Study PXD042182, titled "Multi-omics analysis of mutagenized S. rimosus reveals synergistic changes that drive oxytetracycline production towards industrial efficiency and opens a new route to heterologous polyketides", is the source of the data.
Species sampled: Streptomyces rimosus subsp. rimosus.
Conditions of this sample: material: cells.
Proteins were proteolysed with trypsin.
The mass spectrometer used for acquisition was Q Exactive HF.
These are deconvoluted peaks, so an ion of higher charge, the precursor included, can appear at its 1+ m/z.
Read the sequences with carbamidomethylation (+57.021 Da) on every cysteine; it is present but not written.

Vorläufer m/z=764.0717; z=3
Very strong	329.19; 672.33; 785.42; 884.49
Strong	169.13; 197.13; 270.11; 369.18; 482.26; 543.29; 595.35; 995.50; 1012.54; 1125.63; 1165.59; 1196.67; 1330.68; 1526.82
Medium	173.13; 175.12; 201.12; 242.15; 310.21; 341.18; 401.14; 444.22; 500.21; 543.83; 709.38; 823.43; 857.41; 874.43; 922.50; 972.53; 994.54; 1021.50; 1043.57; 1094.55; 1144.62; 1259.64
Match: GDPVLINDGNVALQVIEVDGPR
ID confidence: 0.99
Lower-ranked matches: -
Mods: none
Share of listed intensity explained: 76%
Backbone bonds with an ion: 14 of 21
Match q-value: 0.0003
Organism: Streptomyces rimosus
Measured neutral mass: 2289.193 Da
Residues whose order the peaks leave open: G1-P3, N7-V11, G20-P21
Assignments:
m/z 169.13: int. PV-CO
m/z 175.12: y1
m/z 197.13: int. PV
m/z 242.15: int. LQ
m/z 270.11: b3
m/z 310.21: int. PVL
m/z 329.19: y3
m/z 341.18: a4
m/z 369.18: b4
m/z 401.14: int. NDGN
m/z 444.22: y4
m/z 482.26: b5
m/z 543.29: y5
m/z 595.35: b6
m/z 672.33: y6
m/z 785.42: y7
m/z 884.49: y8
m/z 994.54: y9-H2O
m/z 1012.54: y9
m/z 1094.55: b11
m/z 1125.63: y10
m/z 1165.59: b12
m/z 1196.67: y11